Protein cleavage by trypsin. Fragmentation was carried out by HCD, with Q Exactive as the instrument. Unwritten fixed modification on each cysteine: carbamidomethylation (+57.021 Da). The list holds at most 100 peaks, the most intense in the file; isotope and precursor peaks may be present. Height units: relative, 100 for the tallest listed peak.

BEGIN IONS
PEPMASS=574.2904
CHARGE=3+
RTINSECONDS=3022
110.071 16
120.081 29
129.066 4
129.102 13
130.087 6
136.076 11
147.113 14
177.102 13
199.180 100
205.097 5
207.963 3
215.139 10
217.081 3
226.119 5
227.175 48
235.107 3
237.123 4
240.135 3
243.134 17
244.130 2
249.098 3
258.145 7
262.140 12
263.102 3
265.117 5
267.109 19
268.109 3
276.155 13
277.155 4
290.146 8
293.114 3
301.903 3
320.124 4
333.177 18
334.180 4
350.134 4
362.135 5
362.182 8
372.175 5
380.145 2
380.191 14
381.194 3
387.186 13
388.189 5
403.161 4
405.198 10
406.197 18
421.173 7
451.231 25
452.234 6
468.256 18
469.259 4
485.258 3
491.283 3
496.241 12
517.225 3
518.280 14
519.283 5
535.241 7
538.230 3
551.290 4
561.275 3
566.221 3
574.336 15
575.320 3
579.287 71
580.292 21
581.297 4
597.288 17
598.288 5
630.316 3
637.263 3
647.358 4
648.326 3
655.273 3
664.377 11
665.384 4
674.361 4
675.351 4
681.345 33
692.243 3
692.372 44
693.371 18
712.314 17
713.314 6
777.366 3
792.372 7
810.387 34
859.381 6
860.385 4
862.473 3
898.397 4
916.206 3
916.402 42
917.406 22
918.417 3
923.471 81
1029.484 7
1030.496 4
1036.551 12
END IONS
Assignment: HELAQLLGFDTYADK (99%)
Modifications: none
Error: +1.5 ppm
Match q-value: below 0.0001
Measured neutral mass: 1719.849 Da
Stretches of unproven order: H1-E2
Matched peaks:
- 199.180: internal LL-CO
- 579.287: b5
- 227.175: internal LL
- 692.372: b6
- 916.402: y8
- 120.081: imm F
- 451.231: b4
- 917.406: y8 isotope
- 580.292: b5 isotope
- 267.109: b2
- 333.177: y3
- 693.371: b6 isotope
- 712.314: y6
- 243.134: internal EL
- 597.288: y5
- 110.071: imm H
- 380.191: b3
- 147.113: y1
- 129.102: y1-H2O
- 177.102: internal GF-CO
- 496.241: y4
- 262.140: y2
- 664.377: a6
- 136.076: imm Y
- 215.139: internal EL-CO
- 290.146: b5++
- 362.182: b3-H2O
- 421.173: internal GFDT
- 1029.484: y9
- 713.314: y6 isotope
- 452.234: b4 isotope
- 859.381: y7
- 130.087: y1-NH3
- 265.117: internal TY
- 226.119: b4++
- 362.135: internal DTY-H2O
- 598.288: y5 isotope
- 205.097: internal GF
- 665.384: a6 isotope
- 320.124: internal GFD
- 674.361: b6-H2O
- 334.180: y3 isotope
- 551.290: a5
- 675.351: b6-NH3
- 1030.496: y9 isotope
- 898.397: y8-H2O
- 350.134: internal YAD
- 581.297: b5 2nd isotope
- 237.123: internal TY-CO
- 860.385: y7 isotope
- 249.098: b2-H2O
- 217.081: internal DT
- 561.275: b5-H2O
- 263.102: internal FD
- 381.194: b3 isotope
- 862.473: b8
- 235.107: internal YA
- 918.417: y8 2nd isotope
- 268.109: b2 isotope
- 244.130: y2-H2O
- 380.145: internal DTY